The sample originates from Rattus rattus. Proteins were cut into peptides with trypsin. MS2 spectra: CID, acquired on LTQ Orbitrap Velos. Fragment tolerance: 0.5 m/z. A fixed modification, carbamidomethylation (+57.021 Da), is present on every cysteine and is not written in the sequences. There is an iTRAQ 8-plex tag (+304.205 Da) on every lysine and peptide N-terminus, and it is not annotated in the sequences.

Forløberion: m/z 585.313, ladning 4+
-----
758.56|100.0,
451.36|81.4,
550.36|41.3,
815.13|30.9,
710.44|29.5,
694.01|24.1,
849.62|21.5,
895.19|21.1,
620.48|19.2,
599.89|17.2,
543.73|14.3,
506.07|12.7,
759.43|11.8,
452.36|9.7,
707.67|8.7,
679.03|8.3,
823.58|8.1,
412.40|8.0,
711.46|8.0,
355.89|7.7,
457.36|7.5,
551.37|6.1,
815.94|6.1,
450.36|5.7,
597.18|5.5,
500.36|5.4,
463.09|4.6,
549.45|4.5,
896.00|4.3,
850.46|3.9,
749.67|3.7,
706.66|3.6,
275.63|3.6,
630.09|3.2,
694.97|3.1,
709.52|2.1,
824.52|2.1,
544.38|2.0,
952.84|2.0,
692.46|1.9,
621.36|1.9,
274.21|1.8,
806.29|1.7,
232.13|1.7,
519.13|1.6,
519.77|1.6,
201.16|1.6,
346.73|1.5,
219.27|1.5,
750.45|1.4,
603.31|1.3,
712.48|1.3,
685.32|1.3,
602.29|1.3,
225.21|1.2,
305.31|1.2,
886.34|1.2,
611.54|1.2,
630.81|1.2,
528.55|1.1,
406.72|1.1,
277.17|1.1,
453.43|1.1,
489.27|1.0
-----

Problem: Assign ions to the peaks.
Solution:
- y1 +K, 451.36
- y2 +V, 550.36
- y2^2, 275.63
- y3 +C, 710.44
- y3^2, 355.89
- y4 +L, 823.58
- y4^2, 412.40
- b6^2, 457.36
- b7^2 +P, 506.07
- b9^2 +DN, 620.48
- b10^2 +F, 694.01
- b11^2 +E, 758.56
- b12^2 +L, 815.13
- b13^2 +C, 895.19
- b3-H2O, 544.38
- y1+i, 452.36
- y2+i, 551.37
- y3+i, 711.46
- y4+i, 824.52

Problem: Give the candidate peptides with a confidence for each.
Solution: DAAHITPDNFELCVK
Chance of being right: 0.99